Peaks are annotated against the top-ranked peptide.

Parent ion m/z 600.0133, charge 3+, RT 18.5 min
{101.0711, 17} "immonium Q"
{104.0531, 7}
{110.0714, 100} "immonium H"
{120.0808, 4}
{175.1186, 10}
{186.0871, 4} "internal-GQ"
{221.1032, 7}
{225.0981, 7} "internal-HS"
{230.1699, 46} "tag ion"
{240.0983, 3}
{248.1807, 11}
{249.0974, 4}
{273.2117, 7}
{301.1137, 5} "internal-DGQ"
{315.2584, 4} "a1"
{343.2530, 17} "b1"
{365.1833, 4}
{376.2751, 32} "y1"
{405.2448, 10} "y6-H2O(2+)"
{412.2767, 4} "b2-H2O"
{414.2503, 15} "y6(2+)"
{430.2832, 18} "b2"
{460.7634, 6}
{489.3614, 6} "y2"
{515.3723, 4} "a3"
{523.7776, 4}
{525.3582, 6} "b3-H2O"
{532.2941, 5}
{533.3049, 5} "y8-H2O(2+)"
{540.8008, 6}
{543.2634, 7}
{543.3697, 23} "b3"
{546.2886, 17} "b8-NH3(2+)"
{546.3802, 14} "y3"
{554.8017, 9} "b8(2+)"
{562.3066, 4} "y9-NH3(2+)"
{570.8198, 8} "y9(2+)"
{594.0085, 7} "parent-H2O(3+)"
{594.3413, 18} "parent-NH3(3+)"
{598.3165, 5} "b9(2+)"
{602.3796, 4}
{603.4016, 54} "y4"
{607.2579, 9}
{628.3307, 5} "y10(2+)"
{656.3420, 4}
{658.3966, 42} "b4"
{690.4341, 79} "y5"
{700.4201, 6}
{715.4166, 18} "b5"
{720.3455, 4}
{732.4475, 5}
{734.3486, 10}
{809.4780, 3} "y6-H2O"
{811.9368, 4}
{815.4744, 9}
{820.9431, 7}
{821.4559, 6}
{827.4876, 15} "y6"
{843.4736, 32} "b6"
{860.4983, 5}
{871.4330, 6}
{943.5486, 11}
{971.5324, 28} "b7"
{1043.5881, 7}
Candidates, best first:
  (tmt)-LSIDGQQHSGGLK(tmt), probability 99%
Theoretical neutral mass: 1797.0150 Da | Precursor mass error: +1.7 ppm | Intensity explained: 79% | Backbone bonds with an ion: 12 of 12 | Measured neutral mass: 1797.018 Da | Residues the ladder does not order: none

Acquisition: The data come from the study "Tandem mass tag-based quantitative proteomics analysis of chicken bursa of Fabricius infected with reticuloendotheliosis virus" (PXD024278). Sample: Gallus gallus. Conditions of this sample: strain: specific-pathogen-free chicken; material: bursa of Fabricius; fraction: 5. For digestion, trypsin was used. MS2 spectra: HCD, acquired on Q Exactive Plus.